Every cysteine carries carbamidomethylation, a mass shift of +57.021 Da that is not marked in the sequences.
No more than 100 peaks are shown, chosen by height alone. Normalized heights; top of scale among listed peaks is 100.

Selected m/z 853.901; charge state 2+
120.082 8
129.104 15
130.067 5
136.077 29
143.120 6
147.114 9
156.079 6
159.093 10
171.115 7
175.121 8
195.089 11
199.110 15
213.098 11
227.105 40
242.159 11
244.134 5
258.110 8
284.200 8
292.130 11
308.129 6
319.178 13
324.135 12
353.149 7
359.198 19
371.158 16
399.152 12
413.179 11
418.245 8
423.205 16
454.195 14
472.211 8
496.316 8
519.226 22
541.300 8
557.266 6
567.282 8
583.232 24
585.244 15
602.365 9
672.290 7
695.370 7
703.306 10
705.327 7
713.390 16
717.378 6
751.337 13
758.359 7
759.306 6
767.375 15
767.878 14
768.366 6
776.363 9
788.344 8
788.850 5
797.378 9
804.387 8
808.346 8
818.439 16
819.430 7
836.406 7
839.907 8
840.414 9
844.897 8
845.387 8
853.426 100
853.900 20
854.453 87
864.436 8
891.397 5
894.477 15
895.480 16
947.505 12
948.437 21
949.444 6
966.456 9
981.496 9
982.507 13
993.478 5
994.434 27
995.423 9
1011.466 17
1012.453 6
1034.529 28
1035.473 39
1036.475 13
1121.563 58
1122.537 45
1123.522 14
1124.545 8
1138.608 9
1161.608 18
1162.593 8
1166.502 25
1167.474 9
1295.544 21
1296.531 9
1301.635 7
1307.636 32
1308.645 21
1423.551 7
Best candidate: GLIQEMSGDASVCPDK
Match probability: 90%
Monoisotopic mass: 1705.7651 Da
Share of listed intensity explained: 21%
Protein's organism: Homo sapiens
Measured neutral mass: 1705.787 Da
Stretches of unproven order: G1-L2, S11-V12, P14-D15
Peak annotations: [(147.114, "y1"), (359.198, "y3"), (519.226, "y4"), (705.327, "y6"), (776.363, "y7"), (891.397, "y8"), (948.437, "y9"), (1035.473, "y10"), (1166.502, "y11"), (1295.544, "y12"), (171.115, "b2"), (284.200, "b3"), (541.300, "b5"), (129.104, "y1-H2O"), (244.134, "y2-H2O"), (758.359, "y7-H2O"), (703.306, "y13-H2O^2+"), (143.120, "a2"), (844.897, "prec-H2O^2+"), (845.387, "prec-NH3^2+"), (853.900, "prec^2+"), (949.444, "y9 13C"), (1036.475, "y10 13C")]

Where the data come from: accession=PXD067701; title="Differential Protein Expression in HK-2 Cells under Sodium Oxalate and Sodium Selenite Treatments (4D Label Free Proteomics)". organism=Homo sapiens. The enzyme used for digestion was trypsin. Instrument: Q Exactive (fragmentation by HCD).